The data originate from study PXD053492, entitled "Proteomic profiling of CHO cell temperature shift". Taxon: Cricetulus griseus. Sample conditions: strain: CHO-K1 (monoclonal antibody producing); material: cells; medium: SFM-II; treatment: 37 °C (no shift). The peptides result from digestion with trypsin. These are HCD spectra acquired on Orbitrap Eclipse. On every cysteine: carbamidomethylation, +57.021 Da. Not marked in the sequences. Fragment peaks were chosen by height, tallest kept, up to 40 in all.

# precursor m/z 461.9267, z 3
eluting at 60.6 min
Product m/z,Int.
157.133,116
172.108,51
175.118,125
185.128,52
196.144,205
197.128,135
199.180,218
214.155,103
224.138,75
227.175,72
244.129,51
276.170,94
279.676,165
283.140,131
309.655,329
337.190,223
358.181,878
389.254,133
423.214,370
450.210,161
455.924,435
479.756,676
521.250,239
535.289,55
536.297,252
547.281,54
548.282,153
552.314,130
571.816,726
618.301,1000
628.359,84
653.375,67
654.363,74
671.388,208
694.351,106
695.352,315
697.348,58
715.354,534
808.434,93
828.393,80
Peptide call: QLAIIGDDINRR
Est. probability: 0.99
Also possible: none
Modified residues: none; Monoisotopic mass: 1382.7630 Da; Share of listed intensity explained: 37%; Bonds covered: 8 of 11; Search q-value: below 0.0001; Protein: Bcl-2 homologous antagonist/killer (Bak1, A1E3K4); Residues: 75-86; Taxon: Cricetulus griseus; Residues whose order the peaks leave open: G6-D7, I9-R11
Interpreted peaks: y1 = 175.118; a2 = 214.155; b2-18 = 224.138; y4^2 = 279.676; y5^2 = 337.190; y7^2 = 423.214; prec-18^3 = 455.924; y8^2 = 479.756; y9^2 = 536.297; y10^2 = 571.816; y11^2 = 628.359; y7-17 = 828.393
Apparently also in the isolation window: FKLPGQPPASMGR, charge 3, m/z 462.58; its peaks: b2 = 276.170; b3 = 389.254; y4 = 450.210; y5 = 521.250; y6 = 618.301; b6 = 671.388; y7 = 715.354